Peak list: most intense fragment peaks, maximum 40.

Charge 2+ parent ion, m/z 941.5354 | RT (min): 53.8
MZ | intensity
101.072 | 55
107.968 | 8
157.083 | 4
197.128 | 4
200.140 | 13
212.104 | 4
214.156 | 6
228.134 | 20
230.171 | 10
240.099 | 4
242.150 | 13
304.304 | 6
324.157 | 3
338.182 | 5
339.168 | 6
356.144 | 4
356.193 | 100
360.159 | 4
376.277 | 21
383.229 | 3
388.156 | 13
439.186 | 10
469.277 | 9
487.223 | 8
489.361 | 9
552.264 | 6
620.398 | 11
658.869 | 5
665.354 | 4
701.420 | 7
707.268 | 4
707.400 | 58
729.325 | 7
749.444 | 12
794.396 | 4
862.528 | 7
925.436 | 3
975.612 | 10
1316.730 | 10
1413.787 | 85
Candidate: NLQIPPEDLIEMLK[TMT6plex] (firm)
Modifications: a TMT 6/10/11-plex tag on K14 | Formula: C82[13C]4H145N18[15N]O25S | Monoisotopic mass: 1881.0484 Da | Precursor error: +4.2 ppm | Cleavages seen: 10 of 13 | From protein: Secretogranin-2 (Scg2, P10362) | Taxon: Rattus norvegicus | Observed mass: 1881.056 Da | Order not shown by the fragments: N1-L2, P6-D8
Fragment matches:
m/z 101.072: Q immonium
m/z 200.140: a2
m/z 214.156: LQ-CO internal
m/z 228.134: b2
m/z 230.171: whole tag
m/z 242.150: LQ internal
m/z 324.157: PPE internal
m/z 338.182: b3-H2O
m/z 339.168: b3-NH3
m/z 356.193: b3
m/z 376.277: y1
m/z 469.277: b4
m/z 489.361: y2
m/z 552.264: PPEDL internal
m/z 620.398: y3
m/z 658.869: y9++
m/z 665.354: PPEDLI internal
m/z 707.400: y10++
m/z 749.444: y4
m/z 862.528: y5
m/z 975.612: y6
m/z 1316.730: y9
m/z 1413.787: y10

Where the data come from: Source organism: Rattus norvegicus. Experimental condition: material: adenohypophysis; multiplexed conditions: negative control and GnRH (gonadorelin) treated. Proteins were digested with trypsin. Precursors were fragmented using HCD; instrument: Q Exactive HF.